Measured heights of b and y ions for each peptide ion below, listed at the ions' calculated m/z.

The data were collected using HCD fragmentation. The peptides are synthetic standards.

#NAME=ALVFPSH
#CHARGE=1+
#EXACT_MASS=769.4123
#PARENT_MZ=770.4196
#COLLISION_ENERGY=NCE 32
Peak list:
	156.0768|47 (y1)
	185.1284|19 (b2)
	243.1088|18 (y2)
	284.1969|30 (b3)
	340.1616|100 (y3)
	431.2653|6 (b4)
	487.2299|32 (y4)
	586.2984|5 (y5)

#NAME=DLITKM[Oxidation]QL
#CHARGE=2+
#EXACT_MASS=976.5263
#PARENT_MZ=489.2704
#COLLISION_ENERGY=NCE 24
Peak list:
	132.1019|6 (y1)
	229.1183|80 (b2)
	260.1605|2 (y2)
	342.2024|22 (b3)
	375.2149|45 (y6^2)
	407.1959|8 (y3)
	423.7231|6 (b7^2)
	431.7570|2 (y7^2)
	443.2500|6 (b4)
	535.2908|16 (y4)
	571.3450|2 (b5)
	636.3385|100 (y5)
	718.3804|4 (b6)
	749.4226|65 (y6)
	846.4390|10 (b7)

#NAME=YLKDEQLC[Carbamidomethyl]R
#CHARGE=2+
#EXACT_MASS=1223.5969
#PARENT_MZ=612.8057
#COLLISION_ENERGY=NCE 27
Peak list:
	175.1190|6 (y1)
	277.1547|11 (b2)
	335.1496|5 (y2)
	405.2496|2 (b3)
	448.2337|5 (y3)
	474.7320|100 (y7^2)
	520.2766|6 (b4)
	531.2740|27 (y8^2)
	576.2922|10 (y4)
	649.3192|3 (b5)
	705.3348|16 (y5)
	820.3618|50 (y6)
	948.4567|40 (y7)
	1061.5408|2 (y8)

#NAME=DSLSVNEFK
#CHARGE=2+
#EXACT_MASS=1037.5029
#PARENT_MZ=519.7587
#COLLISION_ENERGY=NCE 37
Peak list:
	147.1128|14 (y1)
	203.0663|32 (b2)
	294.1812|56 (y2)
	316.1503|3 (b3)
	362.1872|2 (y6^2)
	403.1823|3 (b4)
	423.2238|12 (y3)
	537.2667|41 (y4)
	636.3351|27 (y5)
	723.3672|100 (y6)
	836.4512|18 (y7)

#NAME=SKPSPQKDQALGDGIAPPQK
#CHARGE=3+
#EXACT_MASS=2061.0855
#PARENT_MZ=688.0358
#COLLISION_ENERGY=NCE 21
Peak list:
	216.1343|45 (b2)
	469.2769|36 (y4)
	540.3140|9 (y5)
	590.8196|27 (b11^2)
	676.8439|18 (b13^2)
	710.4196|9 (y7)
	761.8966|18 (b15^2)
	797.4152|36 (b16^2)
	882.4680|18 (y9)
	923.9865|100 (y18^2)

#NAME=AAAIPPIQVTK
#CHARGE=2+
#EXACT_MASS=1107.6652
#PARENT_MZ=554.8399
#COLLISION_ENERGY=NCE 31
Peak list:
	143.0815|13 (b2)
	214.1186|53 (b3)
	327.2027|5 (b4)
	343.2158|1 (y6^2)
	391.7422|23 (y7^2)
	475.2875|2 (y4)
	685.4243|8 (y6)
	782.4771|100 (y7)
	895.5612|2 (y8)
	966.5983|2 (y9)

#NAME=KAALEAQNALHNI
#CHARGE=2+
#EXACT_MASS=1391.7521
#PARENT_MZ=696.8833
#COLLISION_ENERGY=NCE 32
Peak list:
	132.1019|3 (y1)
	200.1394|25 (b2)
	246.1448|23 (y2)
	271.1765|21 (b3)
	383.2037|100 (y3)
	384.2605|21 (b4)
	413.7245|8 (b8^2)
	449.2431|11 (b9^2)
	496.2878|16 (y4)
	513.3031|15 (b5)
	567.3250|10 (y5)
	574.3146|57 (b11^2)
	584.3402|11 (b6)
	631.3360|52 (b12^2)
	681.3679|13 (y6)
	712.3988|8 (b7)
	809.4265|11 (y7)
	826.4418|10 (b8)
	880.4636|31 (y8)
	897.4789|28 (b9)
	1009.5061|26 (y9)
	1010.5629|69 (b10)
	1122.5902|11 (y10)
	1147.6218|10 (b11)
	1193.6273|18 (y11)
	1264.6644|15 (y12)

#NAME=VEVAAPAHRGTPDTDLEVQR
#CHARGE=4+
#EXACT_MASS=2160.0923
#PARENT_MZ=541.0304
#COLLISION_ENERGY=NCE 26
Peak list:
	175.1190|8 (y1)
	201.6266|3 (y3^2)
	229.1183|60 (b2)
	266.1479|1 (y4^2)
	303.1775|17 (y2)
	322.6899|11 (y5^2)
	328.1867|8 (b3)
	380.2034|1 (y6^2)
	399.2238|5 (b4)
	402.2459|58 (y3)
	430.7273|1 (y7^2)
	434.5581|3 (b13^3)
	468.2406|2 (b14^3)
	470.2609|6 (b5)
	506.5829|12 (b15^3)
	531.2885|79 (y4)
	536.7671|5 (y9^2)
	545.2936|3 (b11^2)
	564.6202|30 (y15^3)
	587.2910|2 (y10^2)
	588.2992|18 (y16^3)
	611.9783|9 (y17^3)
	644.3726|29 (y5)
	645.0010|33 (y18^3)
	651.3335|10 (b13^2)
	688.0153|8 (y19^3)
	693.8522|2 (y12^2)
	701.8573|10 (b14^2)
	759.3708|100 (b15^2)
	762.3817|4 (y13^2)
	797.9003|3 (y14^2)
	815.9128|19 (b16^2)
	846.4266|29 (y15^2)
	860.4472|4 (y7)
	880.4341|12 (b17^2)
	881.9452|8 (y16^2)
	917.4637|6 (y17^2)
	975.4742|1 (y8)
	1089.5800|2 (b11)